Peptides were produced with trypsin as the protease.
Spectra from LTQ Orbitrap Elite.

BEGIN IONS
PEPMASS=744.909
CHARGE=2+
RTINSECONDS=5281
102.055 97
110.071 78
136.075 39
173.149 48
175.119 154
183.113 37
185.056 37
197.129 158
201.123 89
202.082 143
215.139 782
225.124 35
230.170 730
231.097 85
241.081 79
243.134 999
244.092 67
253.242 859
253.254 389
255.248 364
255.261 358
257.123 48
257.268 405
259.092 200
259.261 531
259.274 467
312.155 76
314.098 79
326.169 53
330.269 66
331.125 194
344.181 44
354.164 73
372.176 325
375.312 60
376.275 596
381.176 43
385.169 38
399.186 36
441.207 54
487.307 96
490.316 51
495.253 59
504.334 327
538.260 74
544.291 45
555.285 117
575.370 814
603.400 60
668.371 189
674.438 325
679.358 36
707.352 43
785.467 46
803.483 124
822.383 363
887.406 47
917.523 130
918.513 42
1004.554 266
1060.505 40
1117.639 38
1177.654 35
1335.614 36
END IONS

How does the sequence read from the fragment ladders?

The precursor is at m/z 744.909, its charge is 2+, and its neutral mass is 1487.803 Da.

We read the y series from the C-terminus, starting from water plus a proton (19.018):
y1 376.275: +357.257 = K(+229.16)
y2 504.334: +128.059 = Q
y3 575.370: +71.036 = A
y4 674.438: +99.068 = V
y5 803.483: +129.045 = E
y6 917.523: +114.040 = N
y7 1004.554: +87.031 = S
y8 1117.639: +113.085 = L/I
Beyond the last y ion, up to the whole peptide (MH+): 371.17 = a stretch of undetermined residues

Reading from the N-terminal end, the b series starts at a proton (1.007):
b2 243.134: +242.127 = a gap consistent with E + L/I
b3 372.176: +129.042 = E

So far the sequence reads {242.127}ELSNEVAQK[TMT6plex], with masses in place of the unread parts. Leu and Ile weigh the same, so both are written L.

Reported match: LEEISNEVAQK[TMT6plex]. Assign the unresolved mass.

LE weighs 242.127, for the gap of 242.127.
Calculated mass 1487.803 Da; observed 1487.803 Da.

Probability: 99%
Peak annotations: 243.134 (b(2)+), 575.370 (y(3)+), 215.139 (a(2)+), 230.170 (tag ion), 376.275 (y(1)+), 504.334 (y(2)+), 674.438 (y(4)+), 372.176 (b(3)+), 1004.554 (y(7)+), 259.092 (int EE), 331.125 (int SNE), 202.082 (int SN), 917.523 (y(6)+), 803.483 (y(5)+), 102.055 (imm(E)), 487.307 (y(2)-NH3+), 201.123 (int IS), 231.097 (int EE-CO), 241.081 (int EE-H2O), 354.164 (b(3)-H2O+), 244.092 (int NE), 785.467 (y(5)-H2O+), 344.181 (a(3)+), 1117.639 (y(8)+), 183.113 (int IS-H2O), 679.358 (y(10)-H2O++), 225.124 (b(2)-H2O+)